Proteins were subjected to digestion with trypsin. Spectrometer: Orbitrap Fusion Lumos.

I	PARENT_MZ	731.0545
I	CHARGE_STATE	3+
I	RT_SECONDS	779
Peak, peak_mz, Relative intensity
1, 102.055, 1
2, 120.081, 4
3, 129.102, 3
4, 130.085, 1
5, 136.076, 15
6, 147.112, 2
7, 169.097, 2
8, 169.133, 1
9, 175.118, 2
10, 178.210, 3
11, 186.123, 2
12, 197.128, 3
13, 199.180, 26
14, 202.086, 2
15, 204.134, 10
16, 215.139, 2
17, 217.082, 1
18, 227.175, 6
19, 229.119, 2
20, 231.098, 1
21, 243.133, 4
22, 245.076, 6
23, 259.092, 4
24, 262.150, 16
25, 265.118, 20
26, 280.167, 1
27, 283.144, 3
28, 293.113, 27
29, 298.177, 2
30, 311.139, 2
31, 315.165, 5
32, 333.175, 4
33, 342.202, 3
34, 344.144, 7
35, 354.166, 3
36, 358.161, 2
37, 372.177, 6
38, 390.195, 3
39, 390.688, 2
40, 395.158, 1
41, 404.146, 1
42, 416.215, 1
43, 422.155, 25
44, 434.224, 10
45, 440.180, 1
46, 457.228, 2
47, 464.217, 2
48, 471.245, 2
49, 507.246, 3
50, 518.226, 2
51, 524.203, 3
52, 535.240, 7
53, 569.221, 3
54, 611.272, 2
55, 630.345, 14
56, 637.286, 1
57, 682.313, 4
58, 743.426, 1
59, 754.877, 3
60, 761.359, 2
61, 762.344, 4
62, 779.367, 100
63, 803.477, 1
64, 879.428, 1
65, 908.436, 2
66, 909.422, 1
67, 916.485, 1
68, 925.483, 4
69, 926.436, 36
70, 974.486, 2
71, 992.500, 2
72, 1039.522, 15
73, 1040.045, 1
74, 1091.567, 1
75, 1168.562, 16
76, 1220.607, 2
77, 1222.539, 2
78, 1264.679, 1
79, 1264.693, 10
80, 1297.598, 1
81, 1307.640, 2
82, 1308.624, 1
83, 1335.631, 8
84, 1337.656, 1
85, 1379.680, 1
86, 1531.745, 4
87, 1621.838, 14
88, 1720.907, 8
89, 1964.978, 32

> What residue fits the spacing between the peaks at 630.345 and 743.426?
The gap equals 113.081 and corresponds to leucine or isoleucine (L/I), which has a residue mass of 113.084.

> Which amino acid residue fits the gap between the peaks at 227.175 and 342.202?
The match is aspartate (D): gap 115.027, residue mass 115.027.

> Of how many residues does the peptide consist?
A total of 19 residues.

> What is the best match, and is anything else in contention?
LIDEVIEDTRYTLPVTEGK, near certain, 99%

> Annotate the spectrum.
147.112: y1
204.134: y2
333.175: y3
434.224: y4
630.345: y6
743.426: y7
1264.693: y11
754.877: y13^2+
1621.838: y14
1720.907: y15
925.483: y16^2+
1964.978: y17
227.175: b2
342.202: b3
471.245: b4
129.102: y1-18
130.085: y1-17
186.123: y2-18
315.165: y3-18
416.215: y4-18
974.486: y17-17^2+
199.180: a2
280.167: internal PVT-18
298.177: internal PVT
344.144: internal DEV
358.161: internal IDE
457.228: internal IDEV
102.055: imm E
136.076: imm Y

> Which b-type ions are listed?
b2, b3 and b4.